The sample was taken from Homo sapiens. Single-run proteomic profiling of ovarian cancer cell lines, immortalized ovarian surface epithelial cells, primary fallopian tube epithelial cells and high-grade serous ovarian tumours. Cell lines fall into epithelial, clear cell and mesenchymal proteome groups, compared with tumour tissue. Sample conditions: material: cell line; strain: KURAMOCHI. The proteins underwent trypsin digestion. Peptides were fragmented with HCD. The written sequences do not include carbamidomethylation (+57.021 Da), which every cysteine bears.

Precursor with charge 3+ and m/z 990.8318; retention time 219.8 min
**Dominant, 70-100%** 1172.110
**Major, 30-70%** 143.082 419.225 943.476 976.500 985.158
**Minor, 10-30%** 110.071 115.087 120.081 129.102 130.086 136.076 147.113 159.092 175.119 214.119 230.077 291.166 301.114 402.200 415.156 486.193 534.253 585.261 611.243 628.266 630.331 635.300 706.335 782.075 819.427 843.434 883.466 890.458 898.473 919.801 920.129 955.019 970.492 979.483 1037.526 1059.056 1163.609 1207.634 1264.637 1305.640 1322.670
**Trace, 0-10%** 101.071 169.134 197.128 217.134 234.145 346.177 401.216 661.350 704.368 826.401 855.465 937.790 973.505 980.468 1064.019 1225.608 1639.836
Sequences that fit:
#1 (carb)-VANDNAPEHALRPGFLSTFALATDQGSK, 99%
PTMs: carbamylation on the N-terminus | Chemical formula: C129H200N38O43 | Calculated mass: 2969.4631 Da | Explained intensity: 63% | Backbone bonds with an ion: 19 of 27 | Measured neutral mass: 2969.474 Da | Stretches of unproven order: N3-N5, P7-E8, H9-A10, P13-L16, S17-T18
Identified fragments:
y1: 147.113
y2: 234.145
y3: 291.166
y4: 419.225
y5: 534.253
y6: 635.300
y7: 706.335
y8: 819.427
y9: 890.458
y10: 1037.526
y12: 1225.608
y16: 1639.836
y17²⁺: 898.473
y18²⁺: 955.019
y20²⁺: 1059.056
y22²⁺: 1172.110
y23²⁺: 1207.634
y27³⁺: 943.476
b1: 143.082
b2: 214.119
b6: 628.266
y1-H2O: 129.102
y1-NH3: 130.086
y4-H2O: 401.216
y4-NH3: 402.200
b6-NH3: 611.243
a1: 115.087
p-NH3³⁺: 985.158
internal-ND: 230.077
internal-AND: 301.114
internal-ANDN: 415.156
imm Q: 101.071
imm H: 110.071
imm F: 120.081